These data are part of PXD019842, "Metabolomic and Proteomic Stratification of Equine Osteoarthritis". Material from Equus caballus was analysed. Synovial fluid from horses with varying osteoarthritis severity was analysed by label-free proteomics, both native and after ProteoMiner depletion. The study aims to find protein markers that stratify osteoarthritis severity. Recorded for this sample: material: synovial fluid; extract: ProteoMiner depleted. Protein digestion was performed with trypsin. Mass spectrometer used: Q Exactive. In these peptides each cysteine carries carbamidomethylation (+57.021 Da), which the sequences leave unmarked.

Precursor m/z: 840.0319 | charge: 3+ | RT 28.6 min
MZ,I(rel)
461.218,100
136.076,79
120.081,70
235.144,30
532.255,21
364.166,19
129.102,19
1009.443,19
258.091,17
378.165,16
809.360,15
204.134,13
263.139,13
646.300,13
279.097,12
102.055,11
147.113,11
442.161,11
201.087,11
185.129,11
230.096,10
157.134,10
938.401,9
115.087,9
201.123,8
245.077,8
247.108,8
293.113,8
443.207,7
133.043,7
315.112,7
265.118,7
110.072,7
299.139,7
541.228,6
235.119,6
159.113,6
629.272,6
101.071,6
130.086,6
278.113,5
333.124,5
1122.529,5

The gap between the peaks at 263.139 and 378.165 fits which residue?
Here the gap is 115.026, a match for aspartate (D) with its residue mass of 115.027.

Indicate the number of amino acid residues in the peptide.
It has 21 residues.

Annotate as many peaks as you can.
| m/z | ion |
|---|---|
| 147.113 | y1+ +K |
| 204.134 | y2+ +G |
| 364.166 | y3+ +C |
| 461.218 | y4+ +P |
| 532.255 | y5+ +A |
| 646.300 | y6+ +N |
| 809.360 | y7+ +Y |
| 938.401 | y8+ +E |
| 1009.443 | y9+ +A |
| 1122.529 | y10+ +I |
| 263.139 | b2+ +VY |
| 378.165 | b3+ +D |
| 541.228 | b4+ +Y |
| 129.102 | y1-H2O+ |
| 130.086 | y1-NH3+ |
| 443.207 | y4-H2O+ |
| 629.272 | y6-NH3+ |
| 235.144 | a2+ |
| 157.134 | int AI-CO |
| 185.129 | int AI |
| 201.087 | int AE |
| 230.096 | int PC-CO |
| 245.077 | int DE |
| 258.091 | int PC |
| 265.118 | int YE-CO |
| 278.113 | int YN |
| 279.097 | int YD |
| 293.113 | int YE |
| 315.112 | int PCG |
| 442.161 | int YDY |
| 102.055 | imm(E) |
| 120.081 | imm(F) |
| 133.043 | imm(C(cam)) |
| 136.076 | imm(Y) |

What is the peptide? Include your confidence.
VYDYYETDEFAIAEYNAPCGK, almost certain

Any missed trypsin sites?
Count: 0.